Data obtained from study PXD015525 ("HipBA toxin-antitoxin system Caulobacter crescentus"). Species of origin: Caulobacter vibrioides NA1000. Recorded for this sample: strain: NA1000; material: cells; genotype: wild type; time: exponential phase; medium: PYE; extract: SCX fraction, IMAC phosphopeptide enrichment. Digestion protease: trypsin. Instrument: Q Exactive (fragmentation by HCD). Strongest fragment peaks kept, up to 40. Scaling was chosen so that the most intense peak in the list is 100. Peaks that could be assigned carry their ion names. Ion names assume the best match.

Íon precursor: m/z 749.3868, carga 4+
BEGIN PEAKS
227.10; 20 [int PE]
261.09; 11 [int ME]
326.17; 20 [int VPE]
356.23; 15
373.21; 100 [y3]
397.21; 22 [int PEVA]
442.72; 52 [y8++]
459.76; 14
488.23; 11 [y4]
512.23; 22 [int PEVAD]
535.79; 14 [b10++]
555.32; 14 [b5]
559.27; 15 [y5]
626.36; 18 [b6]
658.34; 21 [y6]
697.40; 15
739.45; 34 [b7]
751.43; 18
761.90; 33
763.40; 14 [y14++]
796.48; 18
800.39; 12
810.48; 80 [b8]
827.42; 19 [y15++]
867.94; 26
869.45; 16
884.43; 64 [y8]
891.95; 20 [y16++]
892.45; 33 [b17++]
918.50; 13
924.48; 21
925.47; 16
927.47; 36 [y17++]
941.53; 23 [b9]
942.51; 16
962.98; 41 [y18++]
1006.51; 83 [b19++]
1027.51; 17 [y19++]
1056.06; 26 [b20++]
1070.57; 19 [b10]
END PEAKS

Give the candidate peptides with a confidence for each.
LGRLDAIAMEAAEQTGRLDVPEVADPEK - 0.99

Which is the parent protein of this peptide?
Ribosomal RNA small subunit methyltransferase E (CCNA_03528, A0A0H3CF65), residues 119 to 146.

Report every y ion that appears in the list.
y3, y4, y5, y6, y8, y14, y15, y16, y17, y18 and y19.

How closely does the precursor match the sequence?
The mass error is +1.8 ppm, as the calculated m/z is 749.3855.